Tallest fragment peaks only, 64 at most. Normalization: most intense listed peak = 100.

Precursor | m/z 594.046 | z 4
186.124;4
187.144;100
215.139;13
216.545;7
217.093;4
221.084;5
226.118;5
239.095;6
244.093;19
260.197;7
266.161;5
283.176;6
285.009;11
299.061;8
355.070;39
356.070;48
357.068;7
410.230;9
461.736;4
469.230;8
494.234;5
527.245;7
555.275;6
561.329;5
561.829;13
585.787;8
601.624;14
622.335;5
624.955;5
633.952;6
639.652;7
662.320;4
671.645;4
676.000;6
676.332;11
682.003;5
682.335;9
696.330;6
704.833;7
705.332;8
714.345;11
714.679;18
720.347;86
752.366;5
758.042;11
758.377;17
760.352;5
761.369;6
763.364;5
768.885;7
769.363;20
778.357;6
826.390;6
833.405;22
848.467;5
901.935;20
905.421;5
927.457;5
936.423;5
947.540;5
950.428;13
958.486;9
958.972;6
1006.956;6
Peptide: TIDQIHKEAEMEEHREHIK 99%
Formula: C100H161N31O34S
Calculated monoisotopic mass: 2372.1543 Da
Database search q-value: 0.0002
Protein match: Eukaryotic translation initiation factor 4 gamma 1 (Eif4g1, Q6NZJ6)
Residues: 1005-1023
Taxon: Mus musculus
Measured neutral mass: 2372.155 Da
Peak annotations:
186.124;4 [none]
187.144;100 [a2]
215.139;13 [b2]
216.545;7 [none]
217.093;4 [none]
221.084;5 [none]
226.118;5 [none]
239.095;6 [none]
244.093;19 [internal DQ]
260.197;7 [y2]
266.161;5 [internal HK]
283.176;6 [none]
285.009;11 [none]
299.061;8 [none]
355.070;39 [none]
356.070;48 [none]
357.068;7 [none]
410.230;9 [y6(2+)]
461.736;4 [none]
469.230;8 [none]
494.234;5 [internal DQIH]
527.245;7 [none]
555.275;6 [none]
561.329;5 [none]
561.829;13 [none]
585.787;8 [none]
601.624;14 [y14(3+)]
622.335;5 [none]
624.955;5 [none]
633.952;6 [none]
639.652;7 [none]
662.320;4 [none]
671.645;4 [none]
676.000;6 [none]
676.332;11 [none]
682.003;5 [y16(3+)]
682.335;9 [y16(3+) isotope]
696.330;6 [y11-NH3(2+)]
704.833;7 [y11(2+)]
705.332;8 [b17(3+)]
714.345;11 [none]
714.679;18 [none]
720.347;86 [y17(3+)]
752.366;5 [none]
758.042;11 [y18(3+)]
758.377;17 [y18(3+) isotope]
760.352;5 [y12-H2O(2+)]
761.369;6 [none]
763.364;5 [none]
768.885;7 [none]
769.363;20 [y12(2+)]
778.357;6 [none]
826.390;6 [none]
833.405;22 [y13(2+)]
848.467;5 [none]
901.935;20 [y14(2+)]
905.421;5 [none]
927.457;5 [none]
936.423;5 [none]
947.540;5 [none]
950.428;13 [none]
958.486;9 [y15(2+)]
958.972;6 [none]
1006.956;6 [none]

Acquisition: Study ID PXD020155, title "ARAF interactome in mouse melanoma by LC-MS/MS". The sample was obtained from Mus musculus. Conditions of this sample: strain: NRAS-mutated mouse melanoma cells; material: cultured melanoma cells; medium: HAM F-12 with 10% fetal bovine serum; extract: anti-ARAF immunoprecipitation, on-bead tryptic digest. Digestion: trypsin. Fragmentation: HCD; instrument: Q Exactive HF-X.